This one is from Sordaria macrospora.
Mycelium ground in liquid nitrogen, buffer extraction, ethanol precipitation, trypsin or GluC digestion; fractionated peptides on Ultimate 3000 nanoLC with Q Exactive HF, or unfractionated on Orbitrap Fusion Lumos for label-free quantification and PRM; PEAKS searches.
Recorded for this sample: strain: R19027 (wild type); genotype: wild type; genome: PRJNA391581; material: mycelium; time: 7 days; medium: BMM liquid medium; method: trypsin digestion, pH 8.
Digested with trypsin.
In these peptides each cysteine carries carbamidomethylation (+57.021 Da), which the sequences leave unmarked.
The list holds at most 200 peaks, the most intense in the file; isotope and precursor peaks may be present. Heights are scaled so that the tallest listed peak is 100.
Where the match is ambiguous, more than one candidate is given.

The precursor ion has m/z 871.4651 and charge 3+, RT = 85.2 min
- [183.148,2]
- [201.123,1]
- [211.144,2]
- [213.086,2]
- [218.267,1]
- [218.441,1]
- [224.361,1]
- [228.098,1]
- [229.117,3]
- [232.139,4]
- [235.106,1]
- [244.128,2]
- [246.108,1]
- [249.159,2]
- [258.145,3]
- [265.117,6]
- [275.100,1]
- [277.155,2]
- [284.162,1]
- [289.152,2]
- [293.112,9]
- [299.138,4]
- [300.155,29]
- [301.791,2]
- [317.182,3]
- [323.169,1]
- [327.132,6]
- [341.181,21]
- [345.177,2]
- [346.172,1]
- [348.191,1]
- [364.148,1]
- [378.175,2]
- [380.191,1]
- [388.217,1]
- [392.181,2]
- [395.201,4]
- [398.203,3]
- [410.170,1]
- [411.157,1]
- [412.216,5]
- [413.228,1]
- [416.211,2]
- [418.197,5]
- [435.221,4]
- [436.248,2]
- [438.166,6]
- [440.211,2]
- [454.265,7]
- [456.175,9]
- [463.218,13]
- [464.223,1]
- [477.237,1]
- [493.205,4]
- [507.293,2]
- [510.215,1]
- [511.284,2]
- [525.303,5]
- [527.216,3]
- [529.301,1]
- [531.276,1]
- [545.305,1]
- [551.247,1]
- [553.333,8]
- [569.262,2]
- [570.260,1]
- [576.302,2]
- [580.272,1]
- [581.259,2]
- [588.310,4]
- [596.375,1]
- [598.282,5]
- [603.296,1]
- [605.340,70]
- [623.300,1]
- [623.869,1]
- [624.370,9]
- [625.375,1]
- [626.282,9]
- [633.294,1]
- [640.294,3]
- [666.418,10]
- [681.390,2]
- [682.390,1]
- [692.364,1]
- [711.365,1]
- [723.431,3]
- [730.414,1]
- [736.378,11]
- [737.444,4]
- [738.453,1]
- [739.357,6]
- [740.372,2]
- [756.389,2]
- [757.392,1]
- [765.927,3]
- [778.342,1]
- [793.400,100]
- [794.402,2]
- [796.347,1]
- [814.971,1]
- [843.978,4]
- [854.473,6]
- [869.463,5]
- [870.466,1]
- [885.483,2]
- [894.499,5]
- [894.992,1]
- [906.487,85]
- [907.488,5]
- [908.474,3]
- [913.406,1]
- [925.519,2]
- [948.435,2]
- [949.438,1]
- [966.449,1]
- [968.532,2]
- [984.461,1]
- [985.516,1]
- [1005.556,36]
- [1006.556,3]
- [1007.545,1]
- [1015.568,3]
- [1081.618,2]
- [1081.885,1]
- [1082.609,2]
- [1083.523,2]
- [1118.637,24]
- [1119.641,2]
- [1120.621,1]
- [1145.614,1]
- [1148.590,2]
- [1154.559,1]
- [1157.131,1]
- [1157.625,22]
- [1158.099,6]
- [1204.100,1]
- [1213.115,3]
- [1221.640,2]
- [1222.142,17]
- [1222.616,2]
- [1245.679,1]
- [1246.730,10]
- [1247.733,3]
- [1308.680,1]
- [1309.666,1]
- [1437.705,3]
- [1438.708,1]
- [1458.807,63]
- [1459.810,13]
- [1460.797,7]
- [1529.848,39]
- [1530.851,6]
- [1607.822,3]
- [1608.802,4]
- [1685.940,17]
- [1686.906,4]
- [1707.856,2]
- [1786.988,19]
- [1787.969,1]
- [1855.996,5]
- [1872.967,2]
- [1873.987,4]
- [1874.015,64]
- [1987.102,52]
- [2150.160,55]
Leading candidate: AVEYYLSTGVAPDKLVLGMPLYGR [99%]
Elemental formula: C121H190N28O34S | Theoretical neutral mass: 2611.3720 Da | Error: +0.6 ppm | Matched intensity: 80% | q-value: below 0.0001 | Protein: chitinase (SMACR_06074, A0A8S8ZG41) | Residues the ladder does not order: A1-V2, P20-L21, G23-R24
Peaks accounted for: 183.148: PL-CO internal | 201.123: LS internal | 211.144: PL internal | 213.086: PD internal | 228.098: STG-H2O internal | 229.117: VE internal | 232.139: y2 | 244.128: DK internal | 246.108: STG internal | 249.159: YL-CO internal | 258.145: TGV internal | 265.117: EY-CO internal | 275.100: EY-H2O internal | 277.155: YL internal | 293.112: EY internal | 299.138: YY-CO internal | 300.155: b3 | 327.132: YY internal | 341.181: PDK internal | 345.177: STGV internal | 378.175: y3-NH3 | 392.181: VEY internal | 395.201: y3 | 412.216: APDK internal | 435.221: a4 | 438.166: EYY-H2O internal | 454.265: PDKL internal | 456.175: EYY internal | 463.218: b4 | 464.223: b4 iso1 | 553.333: PDKLV internal | 569.262: EYYL internal | 588.310: y5-NH3 | 598.282: a5 | 605.340: y5 | 623.869: y11++ | 626.282: b5 | 666.418: PDKLVL internal | 681.390: y12++ | 711.365: a6 | 736.378: y6 | 739.357: b6 | 793.400: y7 | 794.402: y7 iso1 | 814.971: y15++ | 885.483: y17-NH3++ | 906.487: y8 | 907.488: y8 iso1 | 966.449: b9-H2O | 984.461: b9 | 1005.556: y9 | 1006.556: y9 iso1 | 1083.523: b10 | 1118.637: y10 | 1119.641: y10 iso1 | 1154.559: b11 | 1213.115: y22-NH3++ | 1221.640: y22++ | 1246.730: y11 | 1247.733: y11 iso1 | 1458.807: y13 | 1459.810: y13 iso1 | 1529.848: y14 | 1530.851: y14 iso1 | 1607.822: b15 | 1685.940: y16 | 1786.988: y17 | 1855.996: y18-H2O | 1874.015: y18 | 1987.102: y19 | 2150.160: y20